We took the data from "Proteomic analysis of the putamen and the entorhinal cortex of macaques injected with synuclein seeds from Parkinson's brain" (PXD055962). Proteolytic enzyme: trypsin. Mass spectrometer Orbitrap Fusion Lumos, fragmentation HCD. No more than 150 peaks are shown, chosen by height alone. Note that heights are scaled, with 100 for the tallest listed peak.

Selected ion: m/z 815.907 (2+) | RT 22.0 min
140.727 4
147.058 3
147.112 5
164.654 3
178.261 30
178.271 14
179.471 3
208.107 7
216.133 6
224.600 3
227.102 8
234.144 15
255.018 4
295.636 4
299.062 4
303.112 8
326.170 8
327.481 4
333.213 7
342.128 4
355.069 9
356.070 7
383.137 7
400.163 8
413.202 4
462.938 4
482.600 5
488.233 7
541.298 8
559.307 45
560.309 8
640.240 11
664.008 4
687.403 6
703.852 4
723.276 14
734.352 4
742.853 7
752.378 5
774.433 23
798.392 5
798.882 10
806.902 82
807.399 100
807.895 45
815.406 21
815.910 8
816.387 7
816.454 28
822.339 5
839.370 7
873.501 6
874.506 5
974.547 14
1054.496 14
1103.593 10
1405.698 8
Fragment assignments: 147.112 y1 +K, 234.144 y2 +S, 333.213 y3 +V, 559.307 y5 +PE, 687.403 y6 +K, 774.433 y7 +S, 873.501 y8 +V, 974.547 y9 +T, 1103.593 y10 +E, 1405.698 y12 +C[+71.0371]Q, 400.163 b3 +QPC[+71.0371], 742.853 b13^2, 216.133 y2-H2O, 541.298 y5-H2O, 208.107 b2-H2O, 383.137 b3-NH3, 640.240 b5-NH3, 839.370 b7-H2O, 1054.496 b9-H2O, 806.902 parent-H2O^2, 807.399 parent-NH3^2, 815.910 parent^2, 227.102 int(PE), 303.112 int(C[+71.0371]Q), 326.170 int(PEV), 413.202 int(PEVS), 560.309 y5 isotope, 807.895 parent-NH3^2 isotope, 874.506 y8 isotope
Peptide call: QPC[+71.0371]QETVSKPEVSK (probable, 90%)
Modifications: propionamide on C3
Calculated mass: 1629.8032 Da
Protein match: Proline rich transmembrane protein 2 (PRRT2, A0A096NMJ3)
Residues: 103-116
Precursor neutral mass: 1629.799 Da
Residues whose order the peaks leave open: Q1-P2, P10-E11